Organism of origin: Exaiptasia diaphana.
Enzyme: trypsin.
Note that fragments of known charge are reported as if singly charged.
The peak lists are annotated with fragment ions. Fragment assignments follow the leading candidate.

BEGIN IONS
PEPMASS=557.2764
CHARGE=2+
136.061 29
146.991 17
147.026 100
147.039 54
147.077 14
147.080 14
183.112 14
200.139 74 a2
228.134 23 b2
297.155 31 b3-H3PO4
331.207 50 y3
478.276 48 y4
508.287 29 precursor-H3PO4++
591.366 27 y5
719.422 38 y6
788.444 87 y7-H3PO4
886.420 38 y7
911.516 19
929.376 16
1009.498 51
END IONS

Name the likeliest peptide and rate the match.
NLS(ph)QLFGVR
Chance of being right: 0.99

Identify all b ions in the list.
b2.